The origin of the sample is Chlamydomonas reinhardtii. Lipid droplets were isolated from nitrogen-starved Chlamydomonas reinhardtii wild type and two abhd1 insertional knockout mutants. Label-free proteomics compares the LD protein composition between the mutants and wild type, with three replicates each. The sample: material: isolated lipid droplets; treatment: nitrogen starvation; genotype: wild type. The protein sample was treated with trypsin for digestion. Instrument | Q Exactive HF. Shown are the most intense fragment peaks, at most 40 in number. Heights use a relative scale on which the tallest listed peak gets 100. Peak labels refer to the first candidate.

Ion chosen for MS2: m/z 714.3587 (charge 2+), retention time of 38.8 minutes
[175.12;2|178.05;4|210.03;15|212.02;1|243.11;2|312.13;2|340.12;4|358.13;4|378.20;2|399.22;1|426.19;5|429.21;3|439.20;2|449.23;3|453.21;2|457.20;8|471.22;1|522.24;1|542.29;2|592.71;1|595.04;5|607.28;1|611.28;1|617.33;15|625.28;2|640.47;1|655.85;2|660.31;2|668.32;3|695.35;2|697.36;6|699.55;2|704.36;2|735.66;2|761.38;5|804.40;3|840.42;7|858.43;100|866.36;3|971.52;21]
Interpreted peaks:
* 378.20 = y4
* 449.23 = y5 +A
* 617.33 = y7 +PA
* 704.36 = y8 +S
* 761.38 = y9 +G
* 858.43 = y10 +P
* 971.52 = y11 +I
* 243.11 = b4
* 358.13 = b5 +D
* 457.20 = b6 +V
* 840.42 = y10-H2O
* 340.12 = b5-H2O
* 439.20 = b6-H2O
* 429.21 = a6
* 471.22 = internal-PAAGSS
Putative peptide: GGGADVIPGSPAAGSSK
Probability: 99%
Modifications: none
Chemical formula: C59H98N18O23
Error: -1.7 ppm
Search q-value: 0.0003
Protein: Uncharacterized protein (CHLRE_06g259600v5, A0A2K3DMM6)
Organism: Chlamydomonas reinhardtii